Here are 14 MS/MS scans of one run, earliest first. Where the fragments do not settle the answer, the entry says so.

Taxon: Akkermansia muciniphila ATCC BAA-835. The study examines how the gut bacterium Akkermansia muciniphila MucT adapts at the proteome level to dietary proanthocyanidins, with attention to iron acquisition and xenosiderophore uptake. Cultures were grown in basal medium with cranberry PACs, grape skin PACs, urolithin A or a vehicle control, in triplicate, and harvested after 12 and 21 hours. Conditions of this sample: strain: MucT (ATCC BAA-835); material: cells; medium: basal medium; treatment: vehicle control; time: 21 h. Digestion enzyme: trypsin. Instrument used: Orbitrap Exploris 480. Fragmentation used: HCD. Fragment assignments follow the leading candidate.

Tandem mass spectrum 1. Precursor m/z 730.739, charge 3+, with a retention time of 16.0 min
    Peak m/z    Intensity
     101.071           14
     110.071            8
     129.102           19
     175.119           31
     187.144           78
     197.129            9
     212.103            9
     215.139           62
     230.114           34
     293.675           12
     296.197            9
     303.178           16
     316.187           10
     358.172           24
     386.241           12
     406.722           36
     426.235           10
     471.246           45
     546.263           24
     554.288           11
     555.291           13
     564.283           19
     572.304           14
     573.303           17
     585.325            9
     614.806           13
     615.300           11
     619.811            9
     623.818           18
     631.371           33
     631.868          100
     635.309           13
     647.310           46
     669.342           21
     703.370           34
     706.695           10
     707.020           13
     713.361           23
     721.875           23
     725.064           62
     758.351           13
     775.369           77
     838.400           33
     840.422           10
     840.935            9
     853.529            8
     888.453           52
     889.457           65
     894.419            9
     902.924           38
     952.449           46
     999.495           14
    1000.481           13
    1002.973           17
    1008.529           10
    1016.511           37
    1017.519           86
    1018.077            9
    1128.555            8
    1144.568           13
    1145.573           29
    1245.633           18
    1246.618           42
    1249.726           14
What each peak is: 175.119 (y1); 293.675 (y5++); 406.722 (y7++); 471.246 (y8++); 619.811 (y11++); 669.342 (y12++); 853.529 (b8); 1249.726 (b12); 725.064 (prec-NH3+++)
Call: RVLGKIGEVPAEEPERPASR
Confidence: very likely
Probable co-eluting peptide: TLTQQIQTNEQR (2+, m/z 730.38): 215.139 (b2); 303.178 (y2); 316.187 (b3); 546.263 (y4); 572.304 (b5); 647.310 (y5); 775.369 (y6); 888.453 (y7); 1016.511 (y8); 1144.568 (y9)

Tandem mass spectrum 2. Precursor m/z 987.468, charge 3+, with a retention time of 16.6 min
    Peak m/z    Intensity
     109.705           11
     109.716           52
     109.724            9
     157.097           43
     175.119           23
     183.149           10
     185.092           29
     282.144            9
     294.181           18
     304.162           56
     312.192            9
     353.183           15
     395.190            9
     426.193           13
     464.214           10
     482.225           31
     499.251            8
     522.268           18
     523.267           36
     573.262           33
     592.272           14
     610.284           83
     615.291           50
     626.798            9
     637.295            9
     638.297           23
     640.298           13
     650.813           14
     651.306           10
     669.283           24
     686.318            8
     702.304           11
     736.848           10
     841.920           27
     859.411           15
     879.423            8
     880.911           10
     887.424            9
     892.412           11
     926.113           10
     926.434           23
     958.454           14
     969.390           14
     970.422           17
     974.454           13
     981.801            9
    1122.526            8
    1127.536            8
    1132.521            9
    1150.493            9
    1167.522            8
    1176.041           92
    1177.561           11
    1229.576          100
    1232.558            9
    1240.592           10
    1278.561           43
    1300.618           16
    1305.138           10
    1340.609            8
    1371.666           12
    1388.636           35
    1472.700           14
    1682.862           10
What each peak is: 175.119 (y1); 304.162 (y2); 573.262 (y5); 702.304 (y6); 887.424 (y8); 974.454 (y9); 1132.521 (y11); 1229.576 (y12); 615.291 (y12++); 1300.618 (y13); 650.813 (y13++); 1371.666 (y14); 686.318 (y14++); 1472.700 (y15); 736.848 (y15++); 841.920 (y17++); 1127.536 (y22++); 1176.041 (y23++); 1388.636 (y27++); 958.454 (y28+++); 185.092 (b2); 282.144 (b3); 353.183 (b4); 482.225 (b5); 610.284 (b6); 892.412 (b9); 1150.493 (b11); 1278.561 (b12); 464.214 (b5-H2O); 592.272 (b6-H2O); 157.097 (a2); 981.801 (prec-NH3+++); 294.181 (int. PIT-H2O); 312.192 (int. PIT); 395.190 (int. PPAE); 669.283 (int. PGQEEQ)
Call: SPPAEQPGQEEQPITAAPSASGKEPGDER
Confidence: near certain

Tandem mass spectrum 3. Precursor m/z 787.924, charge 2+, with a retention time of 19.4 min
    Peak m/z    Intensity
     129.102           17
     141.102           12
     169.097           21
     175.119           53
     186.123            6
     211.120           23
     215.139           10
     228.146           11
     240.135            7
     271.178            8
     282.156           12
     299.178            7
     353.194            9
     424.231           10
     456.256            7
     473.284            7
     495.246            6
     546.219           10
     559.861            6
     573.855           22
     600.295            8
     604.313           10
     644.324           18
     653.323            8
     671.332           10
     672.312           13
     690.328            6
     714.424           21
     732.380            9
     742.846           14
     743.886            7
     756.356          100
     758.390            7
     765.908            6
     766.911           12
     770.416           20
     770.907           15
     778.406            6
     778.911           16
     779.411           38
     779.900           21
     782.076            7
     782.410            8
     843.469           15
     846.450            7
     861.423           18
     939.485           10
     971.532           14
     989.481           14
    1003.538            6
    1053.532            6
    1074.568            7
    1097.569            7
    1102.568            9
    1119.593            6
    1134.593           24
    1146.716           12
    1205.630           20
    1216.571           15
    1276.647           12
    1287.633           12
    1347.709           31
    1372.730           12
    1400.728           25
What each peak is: 175.119 (y1); 473.284 (y4); 714.424 (y6); 843.469 (y7); 971.532 (y8); 1134.593 (y9); 1205.630 (y10); 1347.709 (y12); 228.146 (b2); 299.178 (b3); 604.313 (b6); 732.380 (b7); 861.423 (b8); 989.481 (b9); 495.246 (b9++); 1102.568 (b10); 1287.633 (b12); 644.324 (b12++); 1400.728 (b13); 271.178 (y2-NH3); 456.256 (y4-NH3); 743.886 (y13-NH3++); 211.120 (b2-NH3); 282.156 (b3-NH3); 353.194 (b4-NH3); 424.231 (b5-NH3); 600.295 (b11-NH3++); 1074.568 (a10); 1372.730 (a13); 778.911 (prec-H2O++); 779.411 (prec-NH3++)
Call: ARAAAYQEQINAIR
Confidence: near certain

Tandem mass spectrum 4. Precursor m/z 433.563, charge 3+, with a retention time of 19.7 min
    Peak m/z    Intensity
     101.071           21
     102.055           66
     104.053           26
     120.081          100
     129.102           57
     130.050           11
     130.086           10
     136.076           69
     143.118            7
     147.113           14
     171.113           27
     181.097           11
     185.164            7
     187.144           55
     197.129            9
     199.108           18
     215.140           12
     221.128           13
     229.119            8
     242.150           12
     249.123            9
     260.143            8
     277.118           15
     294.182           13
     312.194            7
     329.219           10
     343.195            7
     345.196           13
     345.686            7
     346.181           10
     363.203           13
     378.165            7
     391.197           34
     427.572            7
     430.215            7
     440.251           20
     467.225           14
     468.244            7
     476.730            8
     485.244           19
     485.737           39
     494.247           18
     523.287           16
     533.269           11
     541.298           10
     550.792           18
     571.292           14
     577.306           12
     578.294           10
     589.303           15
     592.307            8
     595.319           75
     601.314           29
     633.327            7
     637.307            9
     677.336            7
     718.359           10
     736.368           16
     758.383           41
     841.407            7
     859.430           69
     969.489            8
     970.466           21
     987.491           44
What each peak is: 859.430 (y8); 430.215 (y8++); 987.491 (y10); 494.247 (y10++); 312.194 (b3); 440.251 (b5); 841.407 (y8-H2O); 969.489 (y10-H2O); 970.466 (y10-NH3); 485.244 (y10-H2O++); 485.737 (y10-NH3++); 294.182 (b3-H2O); 102.055 (immonium E)
Call: LPTGASGNSEPLR
Confidence: toss-up

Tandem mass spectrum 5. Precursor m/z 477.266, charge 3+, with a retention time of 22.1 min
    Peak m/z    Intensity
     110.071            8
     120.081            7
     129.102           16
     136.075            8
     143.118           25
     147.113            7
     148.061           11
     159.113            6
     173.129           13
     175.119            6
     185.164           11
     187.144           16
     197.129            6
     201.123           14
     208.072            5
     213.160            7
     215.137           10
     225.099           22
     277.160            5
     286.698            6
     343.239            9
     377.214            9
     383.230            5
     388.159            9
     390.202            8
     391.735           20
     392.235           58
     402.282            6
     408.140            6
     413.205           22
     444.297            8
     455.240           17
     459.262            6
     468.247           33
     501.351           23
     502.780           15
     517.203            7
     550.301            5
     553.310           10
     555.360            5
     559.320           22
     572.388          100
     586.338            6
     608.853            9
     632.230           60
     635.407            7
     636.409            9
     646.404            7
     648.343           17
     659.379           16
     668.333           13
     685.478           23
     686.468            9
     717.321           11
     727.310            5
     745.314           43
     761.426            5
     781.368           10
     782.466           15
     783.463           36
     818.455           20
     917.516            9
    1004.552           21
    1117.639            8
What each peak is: 147.113 (y1); 402.282 (y3); 501.351 (y4); 572.388 (y5); 286.698 (y5++); 685.478 (y6); 343.239 (y6++); 225.099 (b2); 388.159 (b3); 517.203 (b4); 632.230 (b5); 745.314 (b6); 129.102 (y1-H2O); 555.360 (y5-NH3); 727.310 (b6-H2O); 717.321 (a6); 408.140 (int. YED); 110.071 (immonium H); 136.075 (immonium Y)
Call: SHYEDIIAVRVK
Confidence: near certain
Probable co-eluting peptide: ITVLSVGDGKWKK (3+, m/z 477.62): 215.137 (b2); 646.404 (y5); 761.426 (y6); 818.455 (y7); 917.516 (y8); 1004.552 (y9); 1117.639 (y10)

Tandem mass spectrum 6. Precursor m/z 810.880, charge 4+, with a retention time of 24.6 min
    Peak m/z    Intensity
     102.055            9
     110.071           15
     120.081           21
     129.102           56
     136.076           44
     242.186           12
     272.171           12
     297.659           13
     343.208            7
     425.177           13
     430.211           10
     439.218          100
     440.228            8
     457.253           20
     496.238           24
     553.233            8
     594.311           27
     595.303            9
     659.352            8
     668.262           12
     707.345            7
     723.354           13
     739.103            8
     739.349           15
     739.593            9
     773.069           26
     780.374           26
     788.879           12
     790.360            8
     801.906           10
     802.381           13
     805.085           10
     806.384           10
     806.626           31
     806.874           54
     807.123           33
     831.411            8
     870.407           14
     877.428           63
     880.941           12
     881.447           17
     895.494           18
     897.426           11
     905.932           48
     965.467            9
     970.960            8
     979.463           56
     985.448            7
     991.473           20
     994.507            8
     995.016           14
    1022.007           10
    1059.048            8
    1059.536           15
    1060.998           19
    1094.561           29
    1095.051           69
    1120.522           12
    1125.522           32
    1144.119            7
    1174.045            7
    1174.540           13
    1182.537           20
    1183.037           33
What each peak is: 272.171 (y2); 343.208 (y3); 457.253 (y4); 594.311 (y5); 297.659 (y5++); 723.354 (y6); 780.374 (y7); 877.428 (y8); 439.218 (y8++); 991.473 (y9); 496.238 (y9++); 1120.522 (y10); 970.960 (y16++); 739.103 (y24++++); 425.177 (b4); 553.233 (b5); 668.262 (b6); 707.345 (b12++); 788.879 (b13++); 870.407 (b14++); 905.932 (b15++); 979.463 (b16++); 1060.998 (b17++); 1125.522 (b18++); 1182.537 (b19++); 440.228 (y4-NH3); 430.211 (y8-H2O++); 897.426 (b15-NH3++); 806.384 (prec-H2O++++); 806.626 (prec-NH3++++); 102.055 (immonium E); 110.071 (immonium H); 120.081 (immonium F); 136.076 (immonium Y); 739.349 (y24++++ isotope); 739.593 (y24++++ 2nd isotope); 806.874 (prec-NH3++++ isotope); 807.123 (prec-NH3++++ 2nd isotope); 1183.037 (b19++ isotope)
Call: TGEHQDFKNRSLYYAFYENPGEHNAPR
Confidence: near certain

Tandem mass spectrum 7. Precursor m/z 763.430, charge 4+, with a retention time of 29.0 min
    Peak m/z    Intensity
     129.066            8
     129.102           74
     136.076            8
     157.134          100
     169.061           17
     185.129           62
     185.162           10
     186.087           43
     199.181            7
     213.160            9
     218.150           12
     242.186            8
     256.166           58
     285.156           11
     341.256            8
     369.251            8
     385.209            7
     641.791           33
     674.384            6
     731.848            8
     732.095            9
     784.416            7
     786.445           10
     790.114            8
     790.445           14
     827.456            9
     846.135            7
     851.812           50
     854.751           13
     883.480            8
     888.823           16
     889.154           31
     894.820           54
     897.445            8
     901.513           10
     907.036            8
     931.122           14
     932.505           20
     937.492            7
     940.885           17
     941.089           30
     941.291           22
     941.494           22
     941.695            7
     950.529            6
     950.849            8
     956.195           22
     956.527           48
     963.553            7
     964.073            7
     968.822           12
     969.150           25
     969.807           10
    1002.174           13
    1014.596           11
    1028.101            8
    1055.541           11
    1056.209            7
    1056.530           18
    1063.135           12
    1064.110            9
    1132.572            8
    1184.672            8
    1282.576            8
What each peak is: 218.150 (y2); 674.384 (y6); 901.513 (y8); 1014.596 (y9); 786.445 (y15++); 907.036 (y17++); 1184.672 (y22++); 790.114 (y22+++); 851.812 (y24+++); 894.820 (y25+++); 956.195 (y27+++); 185.129 (b2); 256.166 (b3); 369.251 (b4); 129.102 (y1-H2O); 157.134 (a2); 341.256 (a4); 790.445 (y22+++ isotope); 956.527 (y27+++ isotope)
Call: AIAIEGQNEAQIKIAESAAKLQVKQAEAK
Confidence: very likely

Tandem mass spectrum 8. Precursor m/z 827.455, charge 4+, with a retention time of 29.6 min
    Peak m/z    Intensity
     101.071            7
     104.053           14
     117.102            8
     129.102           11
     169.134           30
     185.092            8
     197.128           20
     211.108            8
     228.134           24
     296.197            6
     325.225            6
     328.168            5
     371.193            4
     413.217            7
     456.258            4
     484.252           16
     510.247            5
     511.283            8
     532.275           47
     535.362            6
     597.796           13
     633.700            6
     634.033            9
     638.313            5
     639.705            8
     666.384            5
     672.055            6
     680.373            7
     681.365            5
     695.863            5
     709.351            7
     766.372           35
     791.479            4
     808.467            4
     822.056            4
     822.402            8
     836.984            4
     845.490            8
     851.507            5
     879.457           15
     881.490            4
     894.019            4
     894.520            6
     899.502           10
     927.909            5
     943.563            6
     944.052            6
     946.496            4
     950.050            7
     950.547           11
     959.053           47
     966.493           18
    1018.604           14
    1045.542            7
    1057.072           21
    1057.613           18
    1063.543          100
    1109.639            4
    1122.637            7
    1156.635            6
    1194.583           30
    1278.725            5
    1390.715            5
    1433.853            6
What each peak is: 638.313 (y5); 709.351 (y6); 766.372 (y7); 879.457 (y8); 966.493 (y9); 1063.543 (y10); 532.275 (y10++); 1194.583 (y11); 597.796 (y11++); 1390.715 (y13); 695.863 (y13++); 228.134 (b2); 413.217 (b4); 484.252 (b5); 680.373 (b7); 808.467 (b8); 1018.604 (b10); 1278.725 (b12); 851.507 (b16++); 959.053 (b18++); 639.705 (b18+++); 672.055 (b19+++); 1122.637 (b21++); 129.102 (y1-H2O); 211.108 (b2-NH3); 950.050 (b18-H2O++); 950.547 (b18-NH3++); 456.258 (a5); 169.134 (int. PV-CO); 185.092 (int. PS); 197.128 (int. PV); 296.197 (int. PVV); 325.225 (int. PVK); 328.168 (int. PVM); 535.362 (int. PVKPL); 101.071 (immonium Q); 104.053 (immonium M)
Call: VQGQAPVKPLPYKPVVSQPVMPSIGAQSFEK
Confidence: near certain

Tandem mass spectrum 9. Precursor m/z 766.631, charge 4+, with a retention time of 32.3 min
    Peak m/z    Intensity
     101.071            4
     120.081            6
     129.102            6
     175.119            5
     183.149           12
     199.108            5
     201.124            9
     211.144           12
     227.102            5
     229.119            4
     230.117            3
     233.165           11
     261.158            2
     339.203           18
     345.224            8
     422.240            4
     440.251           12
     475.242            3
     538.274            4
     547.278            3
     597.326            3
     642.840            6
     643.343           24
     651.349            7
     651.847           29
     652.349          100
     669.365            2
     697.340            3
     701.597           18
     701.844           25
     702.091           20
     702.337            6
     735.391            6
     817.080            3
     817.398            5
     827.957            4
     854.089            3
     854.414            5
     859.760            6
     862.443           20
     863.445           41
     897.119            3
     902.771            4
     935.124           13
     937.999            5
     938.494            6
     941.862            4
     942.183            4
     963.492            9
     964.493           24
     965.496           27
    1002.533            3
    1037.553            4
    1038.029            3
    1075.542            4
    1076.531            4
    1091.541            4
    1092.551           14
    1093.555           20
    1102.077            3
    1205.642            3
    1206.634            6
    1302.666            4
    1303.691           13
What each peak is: 175.119 (y1); 597.326 (y10++); 735.391 (y12++); 827.957 (y14++); 937.999 (y16++); 1037.553 (y18++); 1102.077 (y19++); 817.080 (y21+++); 859.760 (y22+++); 902.771 (y23+++); 935.124 (y24+++); 701.597 (y24++++); 261.158 (b2); 965.496 (y8-H2O); 1093.555 (y19-NH3++); 233.165 (a2); 101.071 (immonium Q); 120.081 (immonium F); 701.844 (y24++++ isotope); 702.091 (y24++++ 2nd isotope); 702.337 (y24++++ 3rd isotope); 938.494 (y16++ isotope)
Call: FIPEQDMEAQGYGKYLPLLHREGTDR
Confidence: very likely

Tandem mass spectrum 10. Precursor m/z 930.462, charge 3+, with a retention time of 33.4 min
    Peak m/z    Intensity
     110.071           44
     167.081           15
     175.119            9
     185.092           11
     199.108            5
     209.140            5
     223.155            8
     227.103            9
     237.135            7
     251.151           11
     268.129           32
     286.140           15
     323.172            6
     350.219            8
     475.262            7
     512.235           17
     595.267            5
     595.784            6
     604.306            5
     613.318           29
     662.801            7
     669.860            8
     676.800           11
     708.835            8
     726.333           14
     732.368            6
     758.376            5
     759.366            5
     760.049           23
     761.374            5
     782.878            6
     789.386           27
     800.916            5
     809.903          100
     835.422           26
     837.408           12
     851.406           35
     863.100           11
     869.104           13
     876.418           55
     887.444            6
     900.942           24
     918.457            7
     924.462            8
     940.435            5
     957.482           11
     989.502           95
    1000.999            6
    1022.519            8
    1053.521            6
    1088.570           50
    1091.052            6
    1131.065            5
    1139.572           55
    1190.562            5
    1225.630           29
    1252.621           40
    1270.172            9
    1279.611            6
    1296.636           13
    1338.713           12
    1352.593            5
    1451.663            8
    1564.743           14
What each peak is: 175.119 (y1); 475.262 (y4); 604.306 (y5); 732.368 (y6); 789.386 (y7); 876.418 (y8); 989.502 (y9); 1088.570 (y10); 1225.630 (y11); 613.318 (y11++); 1338.713 (y12); 669.860 (y12++); 1022.519 (y17++); 1091.052 (y18++); 1139.572 (y19++); 1252.621 (y21++); 835.422 (y21+++); 869.104 (y22+++); 185.092 (b2); 286.140 (b3); 512.235 (b5); 595.267 (b10++); 1352.593 (b11); 676.800 (b11++); 1451.663 (b12); 726.333 (b12++); 1564.743 (b13); 782.878 (b13++); 851.406 (b14++); 900.942 (b15++); 957.482 (b16++); 1000.999 (b17++); 1131.065 (y19-NH3++); 167.081 (b2-H2O); 268.129 (b3-H2O); 924.462 (prec-H2O+++); 199.108 (int. TP); 209.140 (int. HV-CO); 223.155 (int. LH-CO); 227.103 (int. PE); 237.135 (int. HV); 251.151 (int. LH); 350.219 (int. VLH); 110.071 (immonium H)
Call: PSTPEPHEQWYVLHVLSGQENSVR
Confidence: near certain

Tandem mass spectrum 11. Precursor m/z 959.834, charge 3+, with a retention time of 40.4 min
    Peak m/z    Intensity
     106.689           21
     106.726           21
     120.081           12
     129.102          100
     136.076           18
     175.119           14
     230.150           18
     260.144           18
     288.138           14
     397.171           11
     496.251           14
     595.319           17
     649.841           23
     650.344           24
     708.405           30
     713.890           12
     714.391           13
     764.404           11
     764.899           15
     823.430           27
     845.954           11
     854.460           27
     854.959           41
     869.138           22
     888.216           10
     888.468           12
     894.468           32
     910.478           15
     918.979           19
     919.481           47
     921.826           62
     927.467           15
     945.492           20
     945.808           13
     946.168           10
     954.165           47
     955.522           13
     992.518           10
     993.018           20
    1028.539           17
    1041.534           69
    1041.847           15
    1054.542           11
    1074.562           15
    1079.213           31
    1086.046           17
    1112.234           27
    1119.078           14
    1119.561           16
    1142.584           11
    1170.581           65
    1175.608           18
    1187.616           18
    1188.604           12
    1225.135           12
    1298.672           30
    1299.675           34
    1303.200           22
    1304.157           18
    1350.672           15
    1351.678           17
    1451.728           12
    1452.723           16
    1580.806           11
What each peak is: 175.119 (y1); 496.251 (y4); 595.319 (y5); 708.405 (y6); 823.430 (y7); 894.468 (y8); 1041.534 (y9); 1170.581 (y10); 1298.672 (y11); 649.841 (y11++); 713.890 (y12++); 764.404 (y13++); 845.954 (y14++); 919.481 (y15++); 927.467 (b9); 1187.616 (b11); 1350.672 (b12); 1451.728 (b13); 854.460 (b15++); 918.979 (b16++); 992.518 (b17++); 910.478 (b16-NH3++); 954.165 (prec-NH3+++); 230.150 (int. TK); 120.081 (immonium F); 136.076 (immonium Y); 650.344 (y11++ isotope); 714.391 (y12++ isotope); 764.899 (y13++ isotope); 854.959 (b15++ isotope); 993.018 (b17++ isotope); 1299.675 (y11 isotope); 1351.678 (b12 isotope); 1452.723 (b13 isotope)
Call: DGTPLTARDLFYTKKEFADLVSYAR
Confidence: near certain

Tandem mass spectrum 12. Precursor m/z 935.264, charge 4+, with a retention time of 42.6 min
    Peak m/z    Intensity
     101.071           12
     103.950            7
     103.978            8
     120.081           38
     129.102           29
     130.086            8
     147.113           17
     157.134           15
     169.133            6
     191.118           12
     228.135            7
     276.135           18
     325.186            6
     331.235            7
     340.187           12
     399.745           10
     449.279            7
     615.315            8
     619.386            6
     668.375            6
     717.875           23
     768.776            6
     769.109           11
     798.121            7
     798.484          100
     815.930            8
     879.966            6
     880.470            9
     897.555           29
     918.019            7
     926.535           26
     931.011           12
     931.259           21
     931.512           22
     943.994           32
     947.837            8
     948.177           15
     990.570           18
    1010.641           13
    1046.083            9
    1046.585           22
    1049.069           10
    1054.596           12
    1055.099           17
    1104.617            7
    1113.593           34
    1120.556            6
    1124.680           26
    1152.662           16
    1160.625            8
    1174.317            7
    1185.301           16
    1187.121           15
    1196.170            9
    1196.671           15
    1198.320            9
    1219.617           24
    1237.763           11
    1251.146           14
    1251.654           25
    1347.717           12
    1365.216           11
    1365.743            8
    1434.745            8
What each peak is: 147.113 (y1); 331.235 (y3); 798.484 (y7); 399.745 (y7++); 897.555 (y8); 449.279 (y8++); 1010.641 (y9); 1124.680 (y10); 1237.763 (y11); 619.386 (y11++); 926.535 (y16++); 990.570 (y18++); 1054.596 (y19++); 1152.662 (y21++); 768.776 (y21+++); 1196.170 (y22++); 276.135 (b3); 1120.556 (b10); 1219.617 (b11); 1347.717 (b12); 1434.745 (b13); 717.875 (b13++); 815.930 (b15++); 879.966 (b16++); 943.994 (b18++); 1049.069 (b20++); 1113.593 (b21++); 1187.121 (b22++); 1251.146 (b23++); 947.837 (b26+++); 129.102 (y1-H2O); 130.086 (y1-NH3); 918.019 (y16-NH3++); 1046.083 (y19-NH3++); 191.118 (a2); 931.011 (prec-NH3++++); 228.135 (int. VQ); 325.186 (int. PVQ); 340.187 (int. PLE); 615.315 (int. PLEFQ); 101.071 (immonium Q); 120.081 (immonium F); 769.109 (y21+++ isotope); 880.470 (b16++ isotope); 931.259 (prec-NH3++++ isotope); 931.512 (prec-NH3++++ 2nd isotope); 948.177 (b26+++ isotope); 1046.585 (y19-NH3++ isotope); 1055.099 (y19++ isotope); 1196.671 (y22++ isotope); 1251.654 (b23++ isotope)
Call: AFGMEVLRESVKSPVQGAPLEFQLNLVPVRDALK
Confidence: near certain

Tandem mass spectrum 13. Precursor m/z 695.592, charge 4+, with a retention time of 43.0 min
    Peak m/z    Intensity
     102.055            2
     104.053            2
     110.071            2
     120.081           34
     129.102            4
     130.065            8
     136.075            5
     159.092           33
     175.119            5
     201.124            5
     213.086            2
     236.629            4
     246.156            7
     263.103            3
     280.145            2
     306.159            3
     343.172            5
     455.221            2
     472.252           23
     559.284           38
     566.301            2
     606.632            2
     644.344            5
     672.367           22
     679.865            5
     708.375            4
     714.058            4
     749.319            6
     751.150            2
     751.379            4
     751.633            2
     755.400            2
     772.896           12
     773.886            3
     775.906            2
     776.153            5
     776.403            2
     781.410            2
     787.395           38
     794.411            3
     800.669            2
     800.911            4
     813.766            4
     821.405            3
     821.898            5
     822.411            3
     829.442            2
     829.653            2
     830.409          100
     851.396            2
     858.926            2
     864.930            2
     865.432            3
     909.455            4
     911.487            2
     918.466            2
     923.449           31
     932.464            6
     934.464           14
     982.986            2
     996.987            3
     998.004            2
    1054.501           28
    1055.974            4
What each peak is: 175.119 (y1); 246.156 (y2); 472.252 (y4); 236.629 (y4++); 559.284 (y5); 280.145 (y5++); 672.367 (y6); 787.395 (y7); 934.464 (y8); 343.172 (b3); 749.319 (b6); 566.301 (b9++); 644.344 (b11++); 679.865 (b12++); 708.375 (b13++); 772.896 (b14++); 830.409 (b15++); 923.449 (b16++); 996.987 (b17++); 1054.501 (b18++); 455.221 (y4-NH3); 821.405 (b15-H2O++); 821.898 (b15-NH3++); 201.124 (int. IS); 263.103 (int. FD); 102.055 (immonium E); 120.081 (immonium F); 136.075 (immonium Y); 159.092 (immonium W)
Call: RADYQDLIRGVAGEDWFDISPEAR
Confidence: near certain

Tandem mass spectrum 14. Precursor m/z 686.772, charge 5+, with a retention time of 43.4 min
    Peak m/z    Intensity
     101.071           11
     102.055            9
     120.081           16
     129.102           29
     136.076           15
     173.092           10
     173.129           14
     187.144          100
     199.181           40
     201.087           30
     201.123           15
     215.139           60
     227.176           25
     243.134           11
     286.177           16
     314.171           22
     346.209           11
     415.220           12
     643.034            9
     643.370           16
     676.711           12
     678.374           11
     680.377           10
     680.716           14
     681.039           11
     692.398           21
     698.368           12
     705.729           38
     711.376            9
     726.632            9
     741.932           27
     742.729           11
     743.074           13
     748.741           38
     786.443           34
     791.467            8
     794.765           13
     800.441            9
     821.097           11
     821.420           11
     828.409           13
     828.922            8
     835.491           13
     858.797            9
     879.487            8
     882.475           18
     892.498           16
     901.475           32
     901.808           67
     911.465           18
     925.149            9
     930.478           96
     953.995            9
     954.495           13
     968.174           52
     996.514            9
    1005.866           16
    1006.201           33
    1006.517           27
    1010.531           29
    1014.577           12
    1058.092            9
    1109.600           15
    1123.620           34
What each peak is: 692.398 (y13++); 741.932 (y14++); 791.467 (y15++); 892.498 (y17++); 821.097 (y22+++); 858.797 (y23+++); 882.475 (y24+++); 901.475 (y25+++); 930.478 (y26+++); 968.174 (y27+++); 1005.866 (y28+++); 215.139 (b2); 286.177 (b3); 415.220 (b4); 129.102 (y1-H2O); 201.123 (y2-NH3); 187.144 (a2); 314.171 (int. LAE); 102.055 (immonium E); 120.081 (immonium F); 136.076 (immonium Y); 901.808 (y25+++ isotope); 1006.201 (y28+++ isotope)
Call: TLAEILSGAIDRNYEDSVVFGREGLVGPRPAK
Confidence: very likely